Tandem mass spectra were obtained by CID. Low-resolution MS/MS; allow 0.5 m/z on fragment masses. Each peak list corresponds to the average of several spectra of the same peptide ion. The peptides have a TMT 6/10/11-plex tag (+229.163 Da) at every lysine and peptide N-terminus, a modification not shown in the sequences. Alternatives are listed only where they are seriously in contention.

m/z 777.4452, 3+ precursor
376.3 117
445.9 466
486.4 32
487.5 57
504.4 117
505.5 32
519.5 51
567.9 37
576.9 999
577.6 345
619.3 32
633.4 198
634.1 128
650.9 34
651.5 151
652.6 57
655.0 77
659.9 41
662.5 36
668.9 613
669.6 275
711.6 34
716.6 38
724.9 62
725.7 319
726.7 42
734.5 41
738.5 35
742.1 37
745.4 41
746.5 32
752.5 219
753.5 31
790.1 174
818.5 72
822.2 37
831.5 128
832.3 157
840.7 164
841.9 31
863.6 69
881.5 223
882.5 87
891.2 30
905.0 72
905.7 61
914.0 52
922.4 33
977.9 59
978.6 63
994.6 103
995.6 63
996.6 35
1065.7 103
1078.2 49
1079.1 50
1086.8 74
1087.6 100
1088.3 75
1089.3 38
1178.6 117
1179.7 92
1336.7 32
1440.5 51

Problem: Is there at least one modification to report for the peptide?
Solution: Nope.

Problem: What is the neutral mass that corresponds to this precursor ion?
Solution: 2329.314 Da, obtained as 3 × (m/z − 1.00728).

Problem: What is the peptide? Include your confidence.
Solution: TSKDFDIAIETFQK (prob. 0.99)

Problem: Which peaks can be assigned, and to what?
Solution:
mz,ion
376.3,y1
445.9,b4++
486.4,y2-H2O
504.4,y2
505.5,y2 13C
519.5,b5++
576.9,b6++
633.4,b7++ or y3-H2O
651.5,y3
652.6,y3 13C
659.9,b8-H2O++
668.9,b8++
725.7,b9++
734.5,y4-H2O
752.5,y4
753.5,y4 13C
790.1,b10++
831.5,b11-H2O++
840.7,b11++
863.6,y5-H2O
881.5,y5
882.5,y5 13C
914.0,b12++
994.6,y6
995.6,y6 13C
1065.7,y7
1178.6,y8
1179.7,y8 13C
1336.7,b8